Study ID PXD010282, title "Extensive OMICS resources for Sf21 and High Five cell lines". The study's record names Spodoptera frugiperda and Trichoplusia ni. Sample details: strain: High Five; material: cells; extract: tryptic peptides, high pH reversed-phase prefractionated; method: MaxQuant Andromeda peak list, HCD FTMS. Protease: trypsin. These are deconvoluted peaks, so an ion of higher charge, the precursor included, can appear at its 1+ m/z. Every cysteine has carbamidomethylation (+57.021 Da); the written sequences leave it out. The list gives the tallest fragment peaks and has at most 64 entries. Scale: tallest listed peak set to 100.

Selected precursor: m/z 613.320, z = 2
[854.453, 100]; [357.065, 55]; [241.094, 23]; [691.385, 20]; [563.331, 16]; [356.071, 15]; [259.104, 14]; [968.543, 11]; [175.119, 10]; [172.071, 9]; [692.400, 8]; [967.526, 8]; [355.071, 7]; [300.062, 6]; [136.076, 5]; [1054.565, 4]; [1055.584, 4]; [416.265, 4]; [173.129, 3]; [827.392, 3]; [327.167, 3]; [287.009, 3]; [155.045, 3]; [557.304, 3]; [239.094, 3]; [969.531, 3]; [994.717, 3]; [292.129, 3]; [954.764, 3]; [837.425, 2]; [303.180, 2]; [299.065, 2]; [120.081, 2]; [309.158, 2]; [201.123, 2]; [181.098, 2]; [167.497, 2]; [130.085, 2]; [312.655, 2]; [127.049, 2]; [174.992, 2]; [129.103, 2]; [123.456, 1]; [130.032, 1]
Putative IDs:
  GNSIYQFLQR (prob. 0.99)
Elemental formula: C55H84N16O16
Calculated mass: 1224.6251 Da
Explained intensity: 61%
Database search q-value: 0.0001
Precursor neutral mass: 1224.625 Da
Order not shown by the fragments: G1-N2
Explained peaks:
175.119: y1
303.180: y2
416.265: y3
563.331: y4
691.385: y5
854.453: y6
967.526: y7
1054.565: y8
172.071: b2
259.104: b3
837.425: y6-NH3
155.045: b2-NH3
241.094: b3-H2O
173.129: int SI-CO
201.123: int SI
292.129: int YQ
120.081: imm(F)
136.076: imm(Y)